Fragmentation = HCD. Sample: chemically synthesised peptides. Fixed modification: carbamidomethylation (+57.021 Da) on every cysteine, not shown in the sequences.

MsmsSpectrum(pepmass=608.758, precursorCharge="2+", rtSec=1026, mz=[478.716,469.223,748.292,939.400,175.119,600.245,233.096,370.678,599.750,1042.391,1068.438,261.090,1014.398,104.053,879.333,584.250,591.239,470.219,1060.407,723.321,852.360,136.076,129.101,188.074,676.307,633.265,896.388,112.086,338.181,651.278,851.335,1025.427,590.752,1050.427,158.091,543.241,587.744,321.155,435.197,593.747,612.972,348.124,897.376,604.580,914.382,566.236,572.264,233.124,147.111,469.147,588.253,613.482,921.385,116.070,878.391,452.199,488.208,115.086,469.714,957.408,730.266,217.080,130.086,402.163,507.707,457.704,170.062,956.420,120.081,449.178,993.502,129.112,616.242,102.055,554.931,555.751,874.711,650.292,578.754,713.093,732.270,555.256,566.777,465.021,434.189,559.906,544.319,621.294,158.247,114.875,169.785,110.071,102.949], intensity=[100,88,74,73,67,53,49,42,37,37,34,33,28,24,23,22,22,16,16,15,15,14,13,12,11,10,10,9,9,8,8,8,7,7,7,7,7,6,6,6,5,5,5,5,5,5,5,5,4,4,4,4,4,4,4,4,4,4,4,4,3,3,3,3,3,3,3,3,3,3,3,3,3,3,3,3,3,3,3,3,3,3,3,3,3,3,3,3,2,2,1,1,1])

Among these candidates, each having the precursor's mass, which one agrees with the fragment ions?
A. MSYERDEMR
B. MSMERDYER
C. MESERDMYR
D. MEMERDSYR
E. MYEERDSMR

C, i.e. MESERDMYR. The number of matched b and y ions is 4 for A, 3 for B, 15 for C, 8 for D and 3 for E.

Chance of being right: 0.99
Labelled peaks: 175.119 (y1) | 338.181 (y2) | 469.223 (y3) | 584.250 (y4) | 370.678 (y5 2+) | 435.197 (y6 2+) | 956.420 (y7) | 478.716 (y7 2+) | 543.241 (y8 2+) | 261.090 (b2) | 348.124 (b3) | 633.265 (b5) | 748.292 (b6) | 879.333 (b7) | 1042.391 (b8) | 158.091 (y1-NH3) | 321.155 (y2-NH3) | 452.199 (y3-NH3) | 566.236 (y4-H2O) | 723.321 (y5-NH3) | 852.360 (y6-NH3) | 939.400 (y7-NH3) | 469.714 (y7-H2O 2+) | 1068.438 (y8-NH3) | 616.242 (b5-NH3) | 233.096 (a2) | 851.335 (a7) | 1014.398 (a8) | 599.750 (precursor-H2O 2+) | 600.245 (precursor-NH3 2+) | 217.080 (internal ES) | 488.208 (internal SERD) | 102.055 (imm E) | 104.053 (imm M) | 112.086 (imm R-NH3) | 129.112 (imm R) | 136.076 (imm Y)